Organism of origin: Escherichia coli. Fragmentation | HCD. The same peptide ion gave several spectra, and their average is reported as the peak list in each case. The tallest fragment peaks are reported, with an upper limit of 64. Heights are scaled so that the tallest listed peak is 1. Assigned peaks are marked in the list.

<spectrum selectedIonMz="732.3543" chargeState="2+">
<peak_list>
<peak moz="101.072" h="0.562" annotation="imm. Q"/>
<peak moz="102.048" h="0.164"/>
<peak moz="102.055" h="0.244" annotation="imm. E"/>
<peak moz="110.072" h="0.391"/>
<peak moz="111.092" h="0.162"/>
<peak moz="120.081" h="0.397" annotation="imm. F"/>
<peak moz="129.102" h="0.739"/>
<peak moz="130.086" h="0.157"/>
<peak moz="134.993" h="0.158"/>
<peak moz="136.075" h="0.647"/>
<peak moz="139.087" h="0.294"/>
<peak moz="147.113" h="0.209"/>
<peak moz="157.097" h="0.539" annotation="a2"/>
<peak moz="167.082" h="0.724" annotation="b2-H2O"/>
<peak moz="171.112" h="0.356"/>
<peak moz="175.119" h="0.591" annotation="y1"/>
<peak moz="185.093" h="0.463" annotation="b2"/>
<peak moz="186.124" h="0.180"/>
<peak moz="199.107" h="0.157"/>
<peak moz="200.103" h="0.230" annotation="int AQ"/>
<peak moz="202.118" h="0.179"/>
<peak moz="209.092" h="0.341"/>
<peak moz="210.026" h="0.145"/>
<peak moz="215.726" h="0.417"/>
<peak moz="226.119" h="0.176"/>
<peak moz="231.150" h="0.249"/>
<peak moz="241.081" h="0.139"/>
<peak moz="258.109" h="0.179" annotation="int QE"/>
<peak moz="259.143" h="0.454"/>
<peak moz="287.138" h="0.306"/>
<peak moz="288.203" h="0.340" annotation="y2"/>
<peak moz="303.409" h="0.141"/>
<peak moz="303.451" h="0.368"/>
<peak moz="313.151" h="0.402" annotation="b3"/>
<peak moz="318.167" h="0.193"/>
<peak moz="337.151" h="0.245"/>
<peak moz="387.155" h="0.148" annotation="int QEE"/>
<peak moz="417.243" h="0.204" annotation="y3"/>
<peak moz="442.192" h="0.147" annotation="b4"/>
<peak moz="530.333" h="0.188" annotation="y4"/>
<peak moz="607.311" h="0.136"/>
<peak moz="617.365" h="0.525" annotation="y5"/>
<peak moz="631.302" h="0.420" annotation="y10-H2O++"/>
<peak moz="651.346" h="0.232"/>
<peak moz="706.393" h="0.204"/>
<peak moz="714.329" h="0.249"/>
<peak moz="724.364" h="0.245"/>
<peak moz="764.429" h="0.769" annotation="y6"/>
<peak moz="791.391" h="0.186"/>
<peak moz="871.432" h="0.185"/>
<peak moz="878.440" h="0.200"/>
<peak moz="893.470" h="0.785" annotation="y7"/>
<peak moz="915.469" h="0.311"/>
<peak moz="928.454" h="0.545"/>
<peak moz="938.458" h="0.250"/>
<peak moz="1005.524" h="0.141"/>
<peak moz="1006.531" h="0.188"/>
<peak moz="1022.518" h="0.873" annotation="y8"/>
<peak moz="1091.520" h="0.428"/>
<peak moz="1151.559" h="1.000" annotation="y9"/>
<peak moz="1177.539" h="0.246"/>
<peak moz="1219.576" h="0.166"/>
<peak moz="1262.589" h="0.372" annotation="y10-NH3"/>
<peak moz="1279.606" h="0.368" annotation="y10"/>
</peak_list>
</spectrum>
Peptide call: [Acetyl]-AAQEEEFSLELR (near certain)
Matched intensity: 49% | Source protein: RNA polymerase-binding transcription factor DksA (dksA, P0ABS1)